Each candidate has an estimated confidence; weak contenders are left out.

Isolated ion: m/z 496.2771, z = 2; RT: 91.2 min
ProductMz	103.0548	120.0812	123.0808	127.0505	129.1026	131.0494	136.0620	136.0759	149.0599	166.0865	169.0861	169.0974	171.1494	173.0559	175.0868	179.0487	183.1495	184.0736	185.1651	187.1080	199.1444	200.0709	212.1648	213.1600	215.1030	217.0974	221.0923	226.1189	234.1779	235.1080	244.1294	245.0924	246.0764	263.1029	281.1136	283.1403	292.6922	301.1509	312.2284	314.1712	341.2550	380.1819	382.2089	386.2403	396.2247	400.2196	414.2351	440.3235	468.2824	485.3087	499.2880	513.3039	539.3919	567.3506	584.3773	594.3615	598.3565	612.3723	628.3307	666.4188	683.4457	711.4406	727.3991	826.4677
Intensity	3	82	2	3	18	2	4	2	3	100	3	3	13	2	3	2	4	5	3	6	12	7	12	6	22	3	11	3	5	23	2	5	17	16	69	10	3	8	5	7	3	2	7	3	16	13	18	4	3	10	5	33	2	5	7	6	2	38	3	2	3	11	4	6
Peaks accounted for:
  166.0865 y1
  281.1136 y2
  380.1819 y3
  173.0559 b2
  301.1509 b3
  414.2351 b4
  513.3039 b5
  612.3723 b6
  711.4406 b7
  826.4677 b8
  263.1029 y2-18
  283.1403 b3-18
  396.2247 b4-18
  594.3615 b6-18
  386.2403 a4
  485.3087 a5
  584.3773 a6
  683.4457 a7
  171.1494 int. VV-28
  185.1651 int. LV-28
  187.1080 int. VD-28
  199.1444 int. VV
  213.1600 int. LV
  215.1030 int. VD
  244.1294 int. DK
  312.2284 int. LVV
  314.1712 int. VVD
  341.2550 int. KLV
  440.3235 int. KLVV
  120.0812 immonium F
Sequences that fit:
1. GDKLVVVDF	firm, 99%
Molecular formula: C46H74N10O14
Intensity explained: 73%
Backbone bonds with an ion: 7 of 8
Source protein: Thioredoxin (Txn, P10639)
Location: 19-27
Species: Mus musculus
Order not fixed by the main ion series: G1-D2

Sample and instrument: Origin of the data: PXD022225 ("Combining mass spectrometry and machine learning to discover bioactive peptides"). The material is from Mus musculus. The peptides under study were measured in the absence of a protease digestion step. Fragmentation by HCD.